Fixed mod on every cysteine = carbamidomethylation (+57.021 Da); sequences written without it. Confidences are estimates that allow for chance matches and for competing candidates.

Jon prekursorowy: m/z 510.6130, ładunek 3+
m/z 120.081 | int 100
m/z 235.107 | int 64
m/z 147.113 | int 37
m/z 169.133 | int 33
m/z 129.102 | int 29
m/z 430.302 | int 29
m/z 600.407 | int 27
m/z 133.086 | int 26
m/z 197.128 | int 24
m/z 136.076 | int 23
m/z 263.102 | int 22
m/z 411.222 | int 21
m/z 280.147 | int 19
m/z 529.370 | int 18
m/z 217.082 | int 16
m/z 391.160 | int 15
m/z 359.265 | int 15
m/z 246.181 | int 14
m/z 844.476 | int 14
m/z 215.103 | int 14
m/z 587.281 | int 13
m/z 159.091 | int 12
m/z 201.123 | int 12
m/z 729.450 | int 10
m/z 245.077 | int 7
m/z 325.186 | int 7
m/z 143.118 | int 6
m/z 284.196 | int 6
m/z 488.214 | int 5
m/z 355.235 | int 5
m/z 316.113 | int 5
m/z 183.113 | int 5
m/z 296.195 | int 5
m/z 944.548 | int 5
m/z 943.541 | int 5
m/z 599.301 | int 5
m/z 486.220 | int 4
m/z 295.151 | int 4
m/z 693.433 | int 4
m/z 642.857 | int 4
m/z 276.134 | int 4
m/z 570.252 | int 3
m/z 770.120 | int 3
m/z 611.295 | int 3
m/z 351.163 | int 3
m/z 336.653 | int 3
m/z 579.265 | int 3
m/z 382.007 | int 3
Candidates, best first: {"DFQPVVDEAVALVK": 0.99}
Modified residues: none | Calculated monoisotopic mass: 1528.8137 Da | Precursor mass error: +2.3 ppm | Bonds covered: 12 of 13 | Precursor neutral mass: 1528.817 Da
Fragment matches: immonium F 120.08, y1-H2O 129.10, y1 147.11, internal PV-CO 169.13, internal PV 197.13, internal VD 215.10, internal DE-CO 217.08, a2 235.11, internal DE 245.08, y2 246.18, b2 263.10, internal FQ 276.13, internal VAL 284.20, internal PVV 296.20, internal DEA 316.11, internal QPV 325.19, internal AVAL 355.24, y3 359.27, b3 391.16, internal PVVD 411.22, y4 430.30, b4 488.21, y5 529.37, b5-NH3 570.25, b5 587.28, y6 600.41, y7 729.45, y8 844.48, y9 943.54, y9 M+1 944.55

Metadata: Proteins were subjected to digestion with trypsin. Spectra from Q Exactive HF.